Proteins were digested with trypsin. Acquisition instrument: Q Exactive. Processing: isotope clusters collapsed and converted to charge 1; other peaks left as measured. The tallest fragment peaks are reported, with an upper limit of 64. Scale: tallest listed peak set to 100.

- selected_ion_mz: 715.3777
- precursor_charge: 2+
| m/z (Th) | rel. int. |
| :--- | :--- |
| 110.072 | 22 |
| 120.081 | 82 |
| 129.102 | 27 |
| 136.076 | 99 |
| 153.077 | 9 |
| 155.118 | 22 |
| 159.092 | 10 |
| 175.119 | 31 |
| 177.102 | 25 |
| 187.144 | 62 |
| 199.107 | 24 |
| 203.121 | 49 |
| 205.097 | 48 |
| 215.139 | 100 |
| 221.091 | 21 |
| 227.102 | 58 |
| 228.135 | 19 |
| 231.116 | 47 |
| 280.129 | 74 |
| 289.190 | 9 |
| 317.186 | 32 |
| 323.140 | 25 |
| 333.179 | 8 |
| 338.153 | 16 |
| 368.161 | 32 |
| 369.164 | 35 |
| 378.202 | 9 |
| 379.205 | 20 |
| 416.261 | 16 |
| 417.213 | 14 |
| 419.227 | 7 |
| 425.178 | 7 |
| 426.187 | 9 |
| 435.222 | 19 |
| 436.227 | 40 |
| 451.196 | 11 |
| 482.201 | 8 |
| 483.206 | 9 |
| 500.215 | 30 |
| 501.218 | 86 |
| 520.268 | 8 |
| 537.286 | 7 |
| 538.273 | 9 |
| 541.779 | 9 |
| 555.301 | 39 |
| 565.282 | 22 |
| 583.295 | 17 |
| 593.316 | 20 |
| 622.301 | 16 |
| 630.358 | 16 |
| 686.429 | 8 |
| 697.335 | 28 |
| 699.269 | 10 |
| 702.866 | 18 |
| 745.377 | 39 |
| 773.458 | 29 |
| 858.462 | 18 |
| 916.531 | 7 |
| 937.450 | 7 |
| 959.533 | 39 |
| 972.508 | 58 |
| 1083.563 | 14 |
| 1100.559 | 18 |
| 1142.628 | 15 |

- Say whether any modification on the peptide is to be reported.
  None.

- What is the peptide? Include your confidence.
  1) VMVQNIDDVLQR - near certain, 99%

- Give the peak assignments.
  175.119,y1
416.261,y3
630.358,y5
745.377,y6
858.462,y7
972.508,y8
1100.559,y9
231.116,b2
1083.563,y9-NH3
541.779,y9-H2O 2+
203.121,a2

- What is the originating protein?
  Vesicle-trafficking protein SEC22b (NEMVEDRAFT_v1g165401, A7S1V0), residues 148 to 159.